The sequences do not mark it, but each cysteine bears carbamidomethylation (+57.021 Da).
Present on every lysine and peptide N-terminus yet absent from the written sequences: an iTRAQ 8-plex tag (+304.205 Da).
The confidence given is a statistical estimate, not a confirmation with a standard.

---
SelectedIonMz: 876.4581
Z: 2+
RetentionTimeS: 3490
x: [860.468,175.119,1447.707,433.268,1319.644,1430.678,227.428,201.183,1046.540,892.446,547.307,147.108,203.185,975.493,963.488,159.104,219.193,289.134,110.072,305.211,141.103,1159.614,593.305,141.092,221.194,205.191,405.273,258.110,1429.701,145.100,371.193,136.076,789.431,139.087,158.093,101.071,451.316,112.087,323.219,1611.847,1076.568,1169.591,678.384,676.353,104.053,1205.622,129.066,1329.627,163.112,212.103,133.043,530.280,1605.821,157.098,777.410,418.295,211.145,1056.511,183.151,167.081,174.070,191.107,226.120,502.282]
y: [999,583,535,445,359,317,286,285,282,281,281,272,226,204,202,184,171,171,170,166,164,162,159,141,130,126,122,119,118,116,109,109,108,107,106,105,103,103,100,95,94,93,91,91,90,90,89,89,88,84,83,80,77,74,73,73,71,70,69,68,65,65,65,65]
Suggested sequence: QCLADALEQLMR
Certainty: near certain
Calculated mass: 1750.9013 Da
Mass error: +0.2 ppm
Share of listed intensity explained: 55%
Bond coverage: 9 of 11
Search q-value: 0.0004
Protein: BH3-interacting domain death agonist (BID, A0A452EKQ3)
Observed mass: 1750.902 Da
Peak assignments:
m/z 175.119: y1+ +R
m/z 547.307: y4+ +QLM
m/z 676.353: y5+ +E
m/z 789.431: y6+ +L
m/z 860.468: y7+ +A
m/z 975.493: y8+ +D
m/z 1046.540: y9+ +A
m/z 1159.614: y10+ +L
m/z 1319.644: y11+ +C
m/z 433.268: b1+ +Q
m/z 593.305: b2+ +C
m/z 777.410: b4+ +LA
m/z 892.446: b5+ +D
m/z 963.488: b6+ +A
m/z 1076.568: b7+ +L
m/z 1205.622: b8+ +E
m/z 158.093: y1-NH3+
m/z 289.134: y2-NH3+
m/z 530.280: y4-NH3+
m/z 1429.701: b10-NH3+
m/z 405.273: a1+
m/z 678.384: a3+
m/z 258.110: internal EQ
m/z 371.193: internal LEQ
m/z 101.071: immonium Q
m/z 104.053: immonium M
m/z 112.087: immonium R-NH3
m/z 133.043: immonium C(cam)
m/z 305.211: intact tag

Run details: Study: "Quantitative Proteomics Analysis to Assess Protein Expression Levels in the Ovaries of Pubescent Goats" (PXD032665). Sample organism: Capra hircus. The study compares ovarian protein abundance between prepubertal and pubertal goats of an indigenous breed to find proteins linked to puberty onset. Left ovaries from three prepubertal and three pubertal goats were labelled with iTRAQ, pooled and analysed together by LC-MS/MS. Conditions of this sample: strain: Anhui white goat; material: ovary; itraq mix: prepubertal and pubertal ovaries. Protein cleavage by trypsin. Measured on Q Exactive HF.